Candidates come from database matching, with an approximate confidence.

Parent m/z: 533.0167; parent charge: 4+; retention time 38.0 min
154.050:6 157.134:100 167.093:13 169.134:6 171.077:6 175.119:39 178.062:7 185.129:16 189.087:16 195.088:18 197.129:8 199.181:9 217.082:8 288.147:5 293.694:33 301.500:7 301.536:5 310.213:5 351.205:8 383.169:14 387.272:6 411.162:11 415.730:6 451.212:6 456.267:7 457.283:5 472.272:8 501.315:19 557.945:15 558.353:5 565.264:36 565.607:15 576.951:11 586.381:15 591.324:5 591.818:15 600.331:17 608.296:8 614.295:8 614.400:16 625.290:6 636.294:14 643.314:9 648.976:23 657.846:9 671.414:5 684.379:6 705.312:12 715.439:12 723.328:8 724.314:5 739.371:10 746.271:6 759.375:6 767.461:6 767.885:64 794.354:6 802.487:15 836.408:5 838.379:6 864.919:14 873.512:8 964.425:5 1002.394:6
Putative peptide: AISEGHGYDQQLEDLAARR - 99%
Modified residues: none | Precursor mass error: +3.7 ppm | Bond coverage: 12 of 18 | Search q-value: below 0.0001 | Taxon: Streptomyces peucetius | Residues the ladder does not order: A1-I2, S3-E4, L15-R18
Fragment matches: a2 = 157.134; internal-GH-CO = 167.093; y1 = 175.119; b2 = 185.129; internal-SE-CO = 189.087; internal-GH = 195.088; internal-SE = 217.082; y5(2+) = 293.694; y6(2+) = 351.205; internal-SEGH = 411.162; y7(2+) = 415.730; y4-NH3 = 456.267; y8(2+) = 472.272; y14(3+) = 557.945; y15(3+) = 576.951; y5 = 586.381; y10-H2O(2+) = 591.324; y10-NH3(2+) = 591.818; y10(2+) = 600.331; y17(3+) = 648.976; y11(2+) = 657.846; y6-NH3 = 684.379; y12(2+) = 739.371; y13-NH3(2+) = 759.375; y13(2+) = 767.885; y14(2+) = 836.408; y15(2+) = 864.919

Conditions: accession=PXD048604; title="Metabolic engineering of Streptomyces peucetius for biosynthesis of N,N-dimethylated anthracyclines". Derived from Streptomyces peucetius subsp. caesius. The protein sample was treated with trypsin for digestion. Fragmentation: HCD; instrument: Q Exactive HF.